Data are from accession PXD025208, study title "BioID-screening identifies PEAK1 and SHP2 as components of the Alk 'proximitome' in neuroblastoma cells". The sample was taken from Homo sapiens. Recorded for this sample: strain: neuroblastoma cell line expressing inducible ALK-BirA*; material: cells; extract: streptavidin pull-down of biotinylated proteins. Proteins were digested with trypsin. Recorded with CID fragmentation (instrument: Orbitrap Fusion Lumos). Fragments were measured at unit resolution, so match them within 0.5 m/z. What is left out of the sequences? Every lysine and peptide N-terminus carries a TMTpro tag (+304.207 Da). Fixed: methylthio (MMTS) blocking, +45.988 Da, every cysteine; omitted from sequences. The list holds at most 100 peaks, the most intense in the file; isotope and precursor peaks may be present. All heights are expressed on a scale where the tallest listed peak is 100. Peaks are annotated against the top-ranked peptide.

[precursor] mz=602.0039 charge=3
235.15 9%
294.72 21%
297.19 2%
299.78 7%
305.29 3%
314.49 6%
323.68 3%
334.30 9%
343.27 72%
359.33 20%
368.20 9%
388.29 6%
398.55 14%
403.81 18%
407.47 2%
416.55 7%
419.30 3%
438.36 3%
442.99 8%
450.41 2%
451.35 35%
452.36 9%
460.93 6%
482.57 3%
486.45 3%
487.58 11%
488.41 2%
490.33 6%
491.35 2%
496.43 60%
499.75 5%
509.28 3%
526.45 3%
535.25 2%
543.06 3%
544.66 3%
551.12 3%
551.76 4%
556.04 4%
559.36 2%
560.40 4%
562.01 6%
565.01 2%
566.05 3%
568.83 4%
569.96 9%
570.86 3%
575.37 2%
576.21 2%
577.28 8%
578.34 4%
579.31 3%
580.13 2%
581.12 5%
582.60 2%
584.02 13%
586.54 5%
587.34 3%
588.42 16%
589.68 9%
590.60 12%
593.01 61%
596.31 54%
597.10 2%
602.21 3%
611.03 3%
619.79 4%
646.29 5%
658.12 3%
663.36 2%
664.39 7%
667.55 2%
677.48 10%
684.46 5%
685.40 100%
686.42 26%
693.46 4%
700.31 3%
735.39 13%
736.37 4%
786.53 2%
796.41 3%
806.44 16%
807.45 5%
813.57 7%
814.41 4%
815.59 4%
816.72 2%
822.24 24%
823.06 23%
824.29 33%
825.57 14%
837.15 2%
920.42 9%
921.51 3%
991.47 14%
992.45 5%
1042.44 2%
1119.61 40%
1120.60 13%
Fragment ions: 451.35 is y1; 588.42 is y2; 294.72 is y2++; 685.40 is y3; 343.27 is y3++; 813.57 is y4; 442.99 is y5++; 693.46 is y11++; 419.30 is b1; 490.33 is b2; 577.28 is b3; 664.39 is b4; 735.39 is b5; 368.20 is b5++; 806.44 is b6; 403.81 is b6++; 920.42 is b7; 991.47 is b8; 496.43 is b8++; 1119.61 is b9; 677.48 is b11++; 559.36 is b3-H2O; 596.31 is parent-H2O+++; 452.36 is y1 isotope; 491.35 is b2 isotope; 578.34 is b3 isotope; 686.42 is y3 isotope; 736.37 is b5 isotope; 807.45 is b6 isotope; 814.41 is y4 isotope; 921.51 is b7 isotope; 992.45 is b8 isotope; 1120.60 is b9 isotope
Sequence: NASSAANAQPHK, 0.99
Modifications: only the fixed ones | Theoretical neutral mass: 1802.9884 Da | Matched intensity: 58% | Cleavages seen: 11 of 11 | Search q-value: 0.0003 | Organism: Homo sapiens | Precursor neutral mass: 1802.990 Da | Order taken from the database: none